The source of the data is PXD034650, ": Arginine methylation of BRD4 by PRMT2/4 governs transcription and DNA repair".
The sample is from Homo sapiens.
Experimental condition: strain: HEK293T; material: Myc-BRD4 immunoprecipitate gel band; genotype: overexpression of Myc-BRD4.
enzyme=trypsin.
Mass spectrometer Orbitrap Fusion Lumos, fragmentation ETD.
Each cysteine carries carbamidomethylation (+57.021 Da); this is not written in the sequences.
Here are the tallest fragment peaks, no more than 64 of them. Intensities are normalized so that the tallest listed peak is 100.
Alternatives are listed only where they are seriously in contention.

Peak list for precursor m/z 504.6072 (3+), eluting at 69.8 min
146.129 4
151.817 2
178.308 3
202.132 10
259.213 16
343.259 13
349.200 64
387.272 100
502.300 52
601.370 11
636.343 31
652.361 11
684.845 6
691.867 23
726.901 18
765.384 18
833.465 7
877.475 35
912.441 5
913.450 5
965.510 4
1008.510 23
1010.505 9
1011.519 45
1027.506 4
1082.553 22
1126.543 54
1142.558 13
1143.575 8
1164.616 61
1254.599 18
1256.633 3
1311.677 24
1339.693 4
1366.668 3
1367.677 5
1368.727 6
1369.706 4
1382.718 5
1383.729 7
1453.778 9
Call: KLQDVFEMRFAK
Match confidence: confident, 99%
Runners-up: none in contention
PTMs: none
Formula: C69H110N18O18S
Theoretical neutral mass: 1510.7966 Da
Precursor error: +2.1 ppm
Cleavages seen: 11 of 11
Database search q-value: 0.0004
Residues the ladder does not order: none
Matched peaks:
| m/z | ion |
|---|---|
| 387.272 | c3 |
| 349.200 | z3 |
| 1164.616 | c9 |
| 1126.543 | z9 |
| 502.300 | c4 |
| 1011.519 | z8 |
| 877.475 | c7 |
| 636.343 | z5 |
| 1311.677 | c10 |
| 1008.510 | c8 |
| 691.867 | c11^2 |
| 765.384 | z6 |
| 1254.599 | z10 |
| 259.213 | c2 |
| 1142.558 | y9 |
| 652.361 | y5 |
| 601.370 | c5 |
| 202.132 | z2 |
| 1383.729 | c11 M+1 |
| 913.450 | z7 M+1 |
| 1367.677 | z11 |
| 912.441 | z7 |
| 1382.718 | c11 |
| 146.129 | c1 |